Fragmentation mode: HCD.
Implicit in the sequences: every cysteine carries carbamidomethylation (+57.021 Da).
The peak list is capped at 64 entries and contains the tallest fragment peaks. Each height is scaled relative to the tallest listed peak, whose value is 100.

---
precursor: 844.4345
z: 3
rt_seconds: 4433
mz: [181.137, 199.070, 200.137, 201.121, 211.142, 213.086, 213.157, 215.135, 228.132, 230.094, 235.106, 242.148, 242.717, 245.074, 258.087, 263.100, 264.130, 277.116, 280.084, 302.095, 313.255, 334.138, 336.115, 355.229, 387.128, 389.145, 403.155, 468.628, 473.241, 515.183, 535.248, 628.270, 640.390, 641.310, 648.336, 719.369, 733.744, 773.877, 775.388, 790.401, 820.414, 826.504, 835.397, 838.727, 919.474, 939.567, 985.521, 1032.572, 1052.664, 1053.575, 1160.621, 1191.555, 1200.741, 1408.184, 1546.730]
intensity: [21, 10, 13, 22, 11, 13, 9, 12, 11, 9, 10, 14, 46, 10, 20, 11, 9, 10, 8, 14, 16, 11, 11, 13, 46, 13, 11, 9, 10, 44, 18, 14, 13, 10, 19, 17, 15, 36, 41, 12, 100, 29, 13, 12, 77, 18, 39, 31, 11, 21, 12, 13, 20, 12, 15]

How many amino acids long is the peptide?
Length: 21 residues.

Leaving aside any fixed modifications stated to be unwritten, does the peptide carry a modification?
None.

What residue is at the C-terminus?
Lysine (K)

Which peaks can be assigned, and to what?
535.248: y4+
648.336: y5+
719.369: y6+
820.414: y7+
919.474: y8+
1032.572: y9+
1160.621: y10+
1546.730: y13+
773.877: y13++
355.229: b3+
775.388: b6+
985.521: b8+
387.128: int PCE
389.145: int LCD
515.183: int PCEQ
628.270: int PCEQL

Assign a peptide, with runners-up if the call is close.
LLQYQEPIPCEQLVTALCDIK
How sure: firm, 99%
Alternatives: -

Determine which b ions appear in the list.
b3, b6 and b8.

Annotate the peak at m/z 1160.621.
mz=1160.621; ion=y10+; description=the last 10 residues (QLVTALCDIK), charge 1+